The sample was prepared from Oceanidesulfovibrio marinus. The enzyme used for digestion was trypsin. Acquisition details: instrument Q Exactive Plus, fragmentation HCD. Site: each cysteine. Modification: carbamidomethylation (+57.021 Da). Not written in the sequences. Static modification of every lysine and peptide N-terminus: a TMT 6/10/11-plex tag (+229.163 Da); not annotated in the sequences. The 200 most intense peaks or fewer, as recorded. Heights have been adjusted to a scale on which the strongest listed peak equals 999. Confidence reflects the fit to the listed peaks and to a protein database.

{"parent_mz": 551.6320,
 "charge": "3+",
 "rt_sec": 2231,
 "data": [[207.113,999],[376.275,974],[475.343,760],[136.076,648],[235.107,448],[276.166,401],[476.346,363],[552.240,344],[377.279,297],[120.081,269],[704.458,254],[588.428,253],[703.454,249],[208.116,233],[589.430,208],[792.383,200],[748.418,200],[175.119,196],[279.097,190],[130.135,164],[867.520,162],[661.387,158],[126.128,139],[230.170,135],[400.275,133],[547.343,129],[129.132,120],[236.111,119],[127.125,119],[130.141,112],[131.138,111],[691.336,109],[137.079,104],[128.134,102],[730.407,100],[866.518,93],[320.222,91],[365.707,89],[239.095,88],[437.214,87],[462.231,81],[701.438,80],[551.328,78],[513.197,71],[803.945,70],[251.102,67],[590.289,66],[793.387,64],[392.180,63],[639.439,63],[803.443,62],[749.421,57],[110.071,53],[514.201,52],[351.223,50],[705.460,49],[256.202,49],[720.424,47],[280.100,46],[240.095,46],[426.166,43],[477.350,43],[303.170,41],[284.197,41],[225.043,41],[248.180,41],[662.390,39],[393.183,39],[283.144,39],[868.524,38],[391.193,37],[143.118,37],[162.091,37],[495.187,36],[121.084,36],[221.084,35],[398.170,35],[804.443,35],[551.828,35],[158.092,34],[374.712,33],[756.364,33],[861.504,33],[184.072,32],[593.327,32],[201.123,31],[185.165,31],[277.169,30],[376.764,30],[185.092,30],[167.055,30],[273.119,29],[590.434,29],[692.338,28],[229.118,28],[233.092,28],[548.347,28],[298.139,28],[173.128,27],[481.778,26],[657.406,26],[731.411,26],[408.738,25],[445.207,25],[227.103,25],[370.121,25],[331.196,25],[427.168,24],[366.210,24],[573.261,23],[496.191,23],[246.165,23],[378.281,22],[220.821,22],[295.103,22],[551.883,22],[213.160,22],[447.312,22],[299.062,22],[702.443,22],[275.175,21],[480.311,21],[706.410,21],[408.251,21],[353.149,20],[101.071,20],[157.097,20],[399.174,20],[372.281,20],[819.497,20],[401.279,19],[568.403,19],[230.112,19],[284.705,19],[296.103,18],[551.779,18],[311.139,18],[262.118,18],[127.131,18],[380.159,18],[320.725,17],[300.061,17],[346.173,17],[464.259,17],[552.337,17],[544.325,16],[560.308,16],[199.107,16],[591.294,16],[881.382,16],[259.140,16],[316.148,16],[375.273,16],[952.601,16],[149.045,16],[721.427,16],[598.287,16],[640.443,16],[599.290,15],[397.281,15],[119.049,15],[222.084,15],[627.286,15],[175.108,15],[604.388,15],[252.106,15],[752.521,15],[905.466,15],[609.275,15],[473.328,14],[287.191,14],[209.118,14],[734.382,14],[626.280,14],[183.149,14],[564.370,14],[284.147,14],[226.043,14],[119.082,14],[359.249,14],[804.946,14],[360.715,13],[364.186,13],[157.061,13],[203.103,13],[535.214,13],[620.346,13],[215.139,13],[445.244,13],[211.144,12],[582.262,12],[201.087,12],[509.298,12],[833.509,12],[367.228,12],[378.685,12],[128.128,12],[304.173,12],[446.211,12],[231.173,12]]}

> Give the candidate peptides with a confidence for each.
GIFNSLTTQADTR
Confidence in the match: almost certain

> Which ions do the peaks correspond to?
ion	m/z
Q immonium	101.07
F immonium	120.08
F immonium isotope	121.08
reporter	126.13
reporter	127.13
reporter	127.13
reporter	128.13
reporter	128.13
reporter	129.13
reporter	130.14
reporter	130.14
reporter	131.14
y1-NH3+	158.09
y1+	175.12
tag ion	230.17
tag ion isotope	231.17
y2-NH3+	259.14
y2+	276.17
y2+ isotope	277.17
b1+	287.19
y6++	346.17
a2+	372.28
y3+	391.19
b2+	400.28
b2+ isotope	401.28
y4-NH3+	445.21
y4-NH3+ isotope	446.21
y4+	462.23
b3+	547.34
b3+ isotope	548.35
y5-NH3+	573.26
y5+	590.29
y5+ isotope	591.29
b4+	661.39
b4+ isotope	662.39
y6+	691.34
y6+ isotope	692.34
a5+	720.42
a5+ isotope	721.43
b5-H2O+	730.41
b5-H2O+ isotope	731.41
b5+	748.42
b5+ isotope	749.42
y7+	792.38
y7+ isotope	793.39
a6+	833.51
b6+	861.50
y8+	905.47

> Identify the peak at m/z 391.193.
m/z 391.193 represents y3+, namely the last 3 residues (DTR), charge 1+.

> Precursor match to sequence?
m/z (calc) = 551.6317; error = +0.6 ppm.